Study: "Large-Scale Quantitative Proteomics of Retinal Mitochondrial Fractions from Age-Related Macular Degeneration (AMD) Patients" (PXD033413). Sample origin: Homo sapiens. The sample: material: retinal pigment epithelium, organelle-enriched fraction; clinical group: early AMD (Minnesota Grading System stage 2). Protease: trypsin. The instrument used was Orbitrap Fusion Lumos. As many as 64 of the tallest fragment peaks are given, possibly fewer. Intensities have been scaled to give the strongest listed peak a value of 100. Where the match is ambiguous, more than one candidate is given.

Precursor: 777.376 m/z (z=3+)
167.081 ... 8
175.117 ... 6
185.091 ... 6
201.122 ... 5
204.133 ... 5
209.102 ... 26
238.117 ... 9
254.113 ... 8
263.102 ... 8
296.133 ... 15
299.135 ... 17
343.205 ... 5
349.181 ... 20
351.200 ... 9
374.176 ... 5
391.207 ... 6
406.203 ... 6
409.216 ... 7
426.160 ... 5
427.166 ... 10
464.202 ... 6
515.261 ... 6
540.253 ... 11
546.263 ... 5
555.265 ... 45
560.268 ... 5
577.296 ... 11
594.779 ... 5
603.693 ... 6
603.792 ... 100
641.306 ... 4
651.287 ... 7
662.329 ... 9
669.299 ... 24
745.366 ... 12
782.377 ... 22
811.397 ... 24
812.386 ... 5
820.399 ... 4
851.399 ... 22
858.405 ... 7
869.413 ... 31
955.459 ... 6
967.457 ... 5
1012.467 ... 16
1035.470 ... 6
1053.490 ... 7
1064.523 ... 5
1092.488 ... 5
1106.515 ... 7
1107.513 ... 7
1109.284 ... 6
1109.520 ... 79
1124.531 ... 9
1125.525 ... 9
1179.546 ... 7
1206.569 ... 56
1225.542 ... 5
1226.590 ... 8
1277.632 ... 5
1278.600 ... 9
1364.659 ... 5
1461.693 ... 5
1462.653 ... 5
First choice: AHSLMELSPSAPPGGSPHLDSSR (confident, 99%)
PTMs: none
Elemental formula: C98H156N30O34S
Theoretical neutral mass: 2329.1121 Da
Explained intensity: 78%
Bonds covered: 18 of 22
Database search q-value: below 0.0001
Protein match: Stromal interaction molecule 1 (STIM1, Q13586)
Measured neutral mass: 2329.106 Da
Residues the ladder does not order: A1-H2, G15-S16, P17-H18
Matched peaks:
167.08 → internal SP-H2O
175.12 → y1
185.09 → internal SP
201.12 → internal SL
209.10 → b2
296.13 → b3
349.18 → y3
391.21 → b4-H2O
406.20 → y7^2+
409.22 → b4
464.20 → y4
540.25 → b5
546.26 → y11-H2O^2+
555.27 → y11^2+
560.27 → y5-NH3
577.30 → y5
594.78 → y12-H2O^2+
603.79 → y12^2+
641.31 → a6
651.29 → b6-H2O
669.30 → b6
782.38 → b7
811.40 → y7
851.40 → b8-H2O
869.41 → b8
955.46 → y9
1012.47 → y10
1035.47 → b10-H2O
1053.49 → b10
1092.49 → y11-NH3
1106.52 → b11-H2O
1107.51 → b11-H2O 13C
1109.52 → y11
1124.53 → b11
1125.53 → b11 13C
1206.57 → y12
1277.63 → y13
1364.66 → y14
1461.69 → y15